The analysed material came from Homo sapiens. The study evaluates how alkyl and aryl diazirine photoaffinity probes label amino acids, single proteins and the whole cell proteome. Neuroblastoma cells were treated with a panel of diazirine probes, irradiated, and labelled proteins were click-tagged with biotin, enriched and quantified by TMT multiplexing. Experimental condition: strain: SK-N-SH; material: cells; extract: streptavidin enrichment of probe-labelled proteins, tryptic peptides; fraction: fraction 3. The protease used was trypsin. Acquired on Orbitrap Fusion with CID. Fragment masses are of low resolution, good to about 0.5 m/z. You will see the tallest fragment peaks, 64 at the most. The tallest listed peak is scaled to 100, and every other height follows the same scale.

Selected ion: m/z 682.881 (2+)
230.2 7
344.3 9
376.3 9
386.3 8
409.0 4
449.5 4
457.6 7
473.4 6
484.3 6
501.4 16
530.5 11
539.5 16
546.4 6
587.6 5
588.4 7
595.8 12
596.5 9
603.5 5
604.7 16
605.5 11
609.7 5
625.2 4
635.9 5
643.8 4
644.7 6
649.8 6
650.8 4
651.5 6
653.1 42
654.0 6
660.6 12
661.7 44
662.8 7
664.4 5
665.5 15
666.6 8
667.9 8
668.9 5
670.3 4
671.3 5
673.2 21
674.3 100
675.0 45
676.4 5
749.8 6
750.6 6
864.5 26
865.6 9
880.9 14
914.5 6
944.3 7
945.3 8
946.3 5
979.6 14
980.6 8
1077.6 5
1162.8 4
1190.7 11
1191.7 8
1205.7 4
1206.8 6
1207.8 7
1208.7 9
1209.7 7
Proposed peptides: {"(tmt)-RDYLHYIR": 0.98}
Elemental formula: C60[13C]4H98N17[15N]O15
Bond coverage: 7 of 7
Organism: Homo sapiens
Measured neutral mass: 1363.747 Da
Identified fragments:
precursor-H2O²⁺	674.3
y6	864.5
b6²⁺	539.5
b2	501.4
y7	979.6
b7	1190.7
y6 M+1	865.6
b1	386.3
b7 M+1	1191.7
y7 M+1	980.6
y4	588.4
b2-NH3	484.3
a2	473.4
b5	914.5
b3	664.4
b6	1077.6
a7	1162.8